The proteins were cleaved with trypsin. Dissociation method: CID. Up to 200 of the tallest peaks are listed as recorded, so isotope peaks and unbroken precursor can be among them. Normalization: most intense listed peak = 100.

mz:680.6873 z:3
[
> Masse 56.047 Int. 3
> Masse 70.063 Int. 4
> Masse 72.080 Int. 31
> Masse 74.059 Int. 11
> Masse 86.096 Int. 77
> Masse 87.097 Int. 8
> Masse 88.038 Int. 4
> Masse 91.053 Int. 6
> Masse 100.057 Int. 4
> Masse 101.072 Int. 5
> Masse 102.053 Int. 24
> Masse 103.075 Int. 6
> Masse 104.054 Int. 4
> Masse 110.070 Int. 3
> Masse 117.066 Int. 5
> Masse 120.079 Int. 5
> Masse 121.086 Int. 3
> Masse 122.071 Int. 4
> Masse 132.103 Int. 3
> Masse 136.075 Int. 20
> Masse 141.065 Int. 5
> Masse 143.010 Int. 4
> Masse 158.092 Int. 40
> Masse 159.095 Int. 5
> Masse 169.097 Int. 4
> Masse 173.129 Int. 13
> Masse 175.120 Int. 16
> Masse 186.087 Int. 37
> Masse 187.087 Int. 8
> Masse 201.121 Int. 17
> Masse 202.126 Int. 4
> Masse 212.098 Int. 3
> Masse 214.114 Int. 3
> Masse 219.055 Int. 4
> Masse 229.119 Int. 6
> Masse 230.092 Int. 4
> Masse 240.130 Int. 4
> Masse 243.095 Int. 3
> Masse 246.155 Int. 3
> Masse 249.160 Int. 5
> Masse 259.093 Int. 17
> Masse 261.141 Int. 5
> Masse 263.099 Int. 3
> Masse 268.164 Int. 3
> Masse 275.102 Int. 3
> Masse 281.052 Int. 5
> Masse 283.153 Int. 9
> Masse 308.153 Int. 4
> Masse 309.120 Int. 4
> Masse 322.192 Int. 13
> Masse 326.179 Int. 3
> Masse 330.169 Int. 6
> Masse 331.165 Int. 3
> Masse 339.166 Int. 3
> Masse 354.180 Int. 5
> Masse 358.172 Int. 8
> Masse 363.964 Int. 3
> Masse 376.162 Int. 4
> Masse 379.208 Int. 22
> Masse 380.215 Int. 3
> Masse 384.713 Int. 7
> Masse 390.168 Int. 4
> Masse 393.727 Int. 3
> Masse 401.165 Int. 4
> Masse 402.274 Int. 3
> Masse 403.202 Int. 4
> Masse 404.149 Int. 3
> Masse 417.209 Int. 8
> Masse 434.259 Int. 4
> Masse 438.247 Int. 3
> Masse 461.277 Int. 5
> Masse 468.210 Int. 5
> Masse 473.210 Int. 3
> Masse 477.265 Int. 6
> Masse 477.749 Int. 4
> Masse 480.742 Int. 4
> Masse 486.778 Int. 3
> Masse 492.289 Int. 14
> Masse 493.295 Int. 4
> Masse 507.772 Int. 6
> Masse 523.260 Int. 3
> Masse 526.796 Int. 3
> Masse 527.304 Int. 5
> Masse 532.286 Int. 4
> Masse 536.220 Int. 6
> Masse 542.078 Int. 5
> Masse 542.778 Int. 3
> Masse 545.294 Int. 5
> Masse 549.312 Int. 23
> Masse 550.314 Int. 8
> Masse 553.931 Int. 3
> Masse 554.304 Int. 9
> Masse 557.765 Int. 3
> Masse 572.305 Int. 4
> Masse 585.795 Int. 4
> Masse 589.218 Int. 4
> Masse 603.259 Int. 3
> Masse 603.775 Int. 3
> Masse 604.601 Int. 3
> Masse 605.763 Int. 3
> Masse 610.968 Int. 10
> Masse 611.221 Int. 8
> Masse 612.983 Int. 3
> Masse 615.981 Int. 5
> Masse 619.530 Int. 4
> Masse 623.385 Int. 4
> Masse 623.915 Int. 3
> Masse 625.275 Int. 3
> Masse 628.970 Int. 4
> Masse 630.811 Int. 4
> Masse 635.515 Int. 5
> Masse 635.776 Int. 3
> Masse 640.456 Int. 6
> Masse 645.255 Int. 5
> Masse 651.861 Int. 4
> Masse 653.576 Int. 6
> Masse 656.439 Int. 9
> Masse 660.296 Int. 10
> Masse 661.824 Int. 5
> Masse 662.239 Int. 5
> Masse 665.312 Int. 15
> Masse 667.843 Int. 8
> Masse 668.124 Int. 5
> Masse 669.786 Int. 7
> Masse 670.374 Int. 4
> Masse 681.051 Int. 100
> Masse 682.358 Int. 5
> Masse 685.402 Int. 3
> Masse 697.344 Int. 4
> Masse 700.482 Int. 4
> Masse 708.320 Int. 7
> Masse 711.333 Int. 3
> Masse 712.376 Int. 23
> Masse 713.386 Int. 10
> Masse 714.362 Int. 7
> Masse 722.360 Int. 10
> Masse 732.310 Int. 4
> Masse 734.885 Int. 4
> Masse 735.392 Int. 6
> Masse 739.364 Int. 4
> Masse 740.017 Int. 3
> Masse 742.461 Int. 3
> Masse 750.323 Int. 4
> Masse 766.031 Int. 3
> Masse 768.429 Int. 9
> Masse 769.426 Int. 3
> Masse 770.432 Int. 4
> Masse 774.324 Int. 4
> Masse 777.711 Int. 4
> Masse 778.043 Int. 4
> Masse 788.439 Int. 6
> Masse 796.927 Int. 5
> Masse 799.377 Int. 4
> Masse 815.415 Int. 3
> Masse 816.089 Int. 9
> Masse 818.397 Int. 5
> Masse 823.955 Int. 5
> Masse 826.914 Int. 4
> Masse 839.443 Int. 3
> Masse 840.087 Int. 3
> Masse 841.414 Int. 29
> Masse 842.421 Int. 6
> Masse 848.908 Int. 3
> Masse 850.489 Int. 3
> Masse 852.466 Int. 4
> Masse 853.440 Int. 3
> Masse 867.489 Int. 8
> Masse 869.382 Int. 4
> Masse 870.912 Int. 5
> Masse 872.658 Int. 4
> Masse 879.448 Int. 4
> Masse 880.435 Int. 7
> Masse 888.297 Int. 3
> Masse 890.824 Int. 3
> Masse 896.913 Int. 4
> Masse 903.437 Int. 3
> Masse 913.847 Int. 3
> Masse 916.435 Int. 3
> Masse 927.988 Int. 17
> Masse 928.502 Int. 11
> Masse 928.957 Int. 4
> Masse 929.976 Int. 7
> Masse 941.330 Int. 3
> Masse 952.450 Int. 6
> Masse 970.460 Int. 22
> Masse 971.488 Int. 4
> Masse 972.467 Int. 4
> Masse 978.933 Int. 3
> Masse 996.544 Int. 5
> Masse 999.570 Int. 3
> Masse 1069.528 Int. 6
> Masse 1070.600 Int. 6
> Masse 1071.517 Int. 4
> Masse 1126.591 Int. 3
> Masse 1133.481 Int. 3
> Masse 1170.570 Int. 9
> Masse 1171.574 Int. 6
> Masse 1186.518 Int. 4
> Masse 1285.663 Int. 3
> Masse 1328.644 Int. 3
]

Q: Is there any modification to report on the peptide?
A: None.

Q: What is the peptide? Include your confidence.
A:
#1 NAPPYLTLTVEEYGIGFR - 0.99

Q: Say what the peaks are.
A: 175.12: y1, 322.19: y2, 379.21: y3, 492.29: y4, 549.31: y5, 712.38: y6, 841.41: y7, 970.46: y8, 1069.53: y9, 1170.57: y10, 585.80: y10^2, 879.45: y15^2, 927.99: y16^2, 186.09: b2, 1070.60: b10, 1328.64: b12, 532.29: y5-NH3, 952.45: y8-H2O, 739.36: b7-H2O, 852.47: b8-H2O, 853.44: b8-NH3, 158.09: a2, 169.10: int. AP, 173.13: int. TV-CO, 201.12: int. TV, 229.12: int. VE, 259.09: int. EE, 572.31: int. PPYLT, 70.06: imm. P, 72.08: imm. V, 74.06: imm. T, 86.10: imm. L/I, 120.08: imm. F, 136.08: imm. Y, 159.10: a2 13C, 202.13: int. TV 13C, 493.30: y4 13C, 550.31: y5 13C, 713.39: y6 13C, 842.42: y7 13C, 1171.57: y10 13C